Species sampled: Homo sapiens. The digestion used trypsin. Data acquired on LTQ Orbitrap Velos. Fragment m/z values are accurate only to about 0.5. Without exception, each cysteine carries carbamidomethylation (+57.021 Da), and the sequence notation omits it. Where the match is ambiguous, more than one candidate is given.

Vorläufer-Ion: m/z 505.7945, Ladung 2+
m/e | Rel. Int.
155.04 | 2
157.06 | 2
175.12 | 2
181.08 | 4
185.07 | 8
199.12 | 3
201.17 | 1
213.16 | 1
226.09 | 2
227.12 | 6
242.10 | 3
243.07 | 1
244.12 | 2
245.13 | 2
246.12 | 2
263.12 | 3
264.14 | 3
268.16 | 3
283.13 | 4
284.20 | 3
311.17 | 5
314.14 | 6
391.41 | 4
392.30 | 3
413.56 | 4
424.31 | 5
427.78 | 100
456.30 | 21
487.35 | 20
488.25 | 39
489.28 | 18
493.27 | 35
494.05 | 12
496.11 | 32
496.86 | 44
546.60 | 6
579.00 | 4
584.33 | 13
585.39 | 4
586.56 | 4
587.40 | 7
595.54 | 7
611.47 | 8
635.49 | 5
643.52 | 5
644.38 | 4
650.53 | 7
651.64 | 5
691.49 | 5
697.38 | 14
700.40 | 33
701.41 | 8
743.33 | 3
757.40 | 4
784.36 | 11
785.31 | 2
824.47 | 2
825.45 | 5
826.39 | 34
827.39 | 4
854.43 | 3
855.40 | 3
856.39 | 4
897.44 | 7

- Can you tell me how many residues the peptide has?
  Residue count: 9.

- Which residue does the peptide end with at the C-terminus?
  It is lysine (K).

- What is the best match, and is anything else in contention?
  LAELCGVLK[+8.0142] (prob. 0.99)

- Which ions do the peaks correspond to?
  155.04 is y1; 268.16 is y2; 424.31 is y4; 584.33 is y5; 697.38 is y6; 826.39 is y7; 897.44 is y8; 185.07 is b2; 314.14 is b3; 587.40 is b5; 743.33 is b7; 856.39 is b8; 157.06 is a2; 496.86 is prec-H2O²⁺; 585.39 is y5+i; 827.39 is y7+i

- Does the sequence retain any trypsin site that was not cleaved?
  Zero.

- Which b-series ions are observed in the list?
  b2, b3, b5, b7 and b8.

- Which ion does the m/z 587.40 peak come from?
  m/z 587.40: b5, the first 5 residues (LAELC), charge 1+.

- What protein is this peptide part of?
  Importin-4 (IPO4, Q8TEX9), residues 793 to 801.